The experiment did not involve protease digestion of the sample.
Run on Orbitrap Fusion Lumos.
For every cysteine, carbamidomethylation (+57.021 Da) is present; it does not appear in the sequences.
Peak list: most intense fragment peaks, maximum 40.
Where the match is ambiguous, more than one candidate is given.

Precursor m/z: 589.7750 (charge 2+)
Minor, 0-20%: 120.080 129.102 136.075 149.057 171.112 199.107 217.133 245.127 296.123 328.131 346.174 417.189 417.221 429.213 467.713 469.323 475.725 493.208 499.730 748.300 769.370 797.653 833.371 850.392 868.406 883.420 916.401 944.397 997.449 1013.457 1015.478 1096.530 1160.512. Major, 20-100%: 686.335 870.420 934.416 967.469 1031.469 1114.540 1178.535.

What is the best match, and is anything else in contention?
#1 FPTM[Oxidation]PRHNY - 0.99

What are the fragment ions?
1178.535 is prec+ | 1031.469 is y8+ | 967.469 is y8-CH4SO+ | 686.335 is y5+ | 934.416 is y7+ | 870.420 is y7-CH4SO+ | 833.371 is y6+ | 1013.457 is y8-H2O+ | 120.080 is immonium F | 136.075 is immonium Y | 217.133 is a2+ | 916.401 is y7-H2O+ | 245.127 is b2+ | 769.370 is y6-CH4SO+ | 346.174 is b3+ | 493.208 is b4+ | 467.713 is y7++ | 417.189 is y6++ | 883.420 is b7+ | 296.123 is y2+ | 429.213 is b4-CH4SO+ | 171.112 is int(PT-CO) | 199.107 is int(PT)

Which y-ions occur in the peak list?
y2, y5, y6, y7 and y8.

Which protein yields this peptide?
Acyl-CoA (8-3)-desaturase (FADS1, O60427, Homo sapiens), residues 388 to 396; it is shared, with other genes numbering 1.

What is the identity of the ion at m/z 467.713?
The signal at m/z 467.713 is annotated y7++: the last 7 residues (TMPRHNY), charge 2+.

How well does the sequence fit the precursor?
With a calculated m/z of 589.7742, the error comes to +1.3 ppm.